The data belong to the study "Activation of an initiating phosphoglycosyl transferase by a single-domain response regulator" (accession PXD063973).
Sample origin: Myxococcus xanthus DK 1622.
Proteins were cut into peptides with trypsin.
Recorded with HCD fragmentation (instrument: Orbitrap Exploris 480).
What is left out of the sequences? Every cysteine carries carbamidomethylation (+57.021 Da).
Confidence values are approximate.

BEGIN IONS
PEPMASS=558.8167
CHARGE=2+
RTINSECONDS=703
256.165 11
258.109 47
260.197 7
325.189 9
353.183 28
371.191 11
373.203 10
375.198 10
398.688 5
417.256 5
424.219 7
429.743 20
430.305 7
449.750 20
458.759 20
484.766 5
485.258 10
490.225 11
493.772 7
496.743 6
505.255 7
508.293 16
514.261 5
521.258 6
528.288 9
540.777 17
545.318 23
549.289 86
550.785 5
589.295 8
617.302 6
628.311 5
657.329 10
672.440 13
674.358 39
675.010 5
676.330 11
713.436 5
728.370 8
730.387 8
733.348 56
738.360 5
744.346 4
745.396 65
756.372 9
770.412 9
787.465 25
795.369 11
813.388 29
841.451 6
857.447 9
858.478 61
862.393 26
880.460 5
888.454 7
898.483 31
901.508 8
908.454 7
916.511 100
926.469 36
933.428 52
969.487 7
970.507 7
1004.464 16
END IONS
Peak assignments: 260.197 = y2 +IK, 430.305 = y4 +GL, 672.440 = y6 +NK, 787.465 = y7 +D, 916.511 = y8 +E, 458.759 = y8++, 508.293 = y9++ +V, 744.346 = b7, 857.447 = b8 +L, 970.507 = b9 +I, 449.750 = y8-H2O++
Plausible peptides:
  TVEDNKGLIK (confidence 99%)
Chemical formula: C48H85N13O17 | Monoisotopic mass: 1115.6186 Da | Precursor mass error: +0.2 ppm | Bonds covered: 8 of 9 | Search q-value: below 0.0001 | Protein match: Uncharacterized protein (MXAN_6152, Q1CZ90) | Residues: 101-110 | Taxon: Myxococcus xanthus | Neutral mass: 1115.619 Da | Residues the ladder does not order: N5-K6
Likely co-fragmented peptide: LAAEGSVDAER, 2+, precursor 559.28. Ions: 256.165 = b3, 375.198 = y3, 490.225 = y4, 589.295 = y5, 676.330 = y6, 733.348 = y7, 862.393 = y8, 933.428 = y9, 1004.464 = y10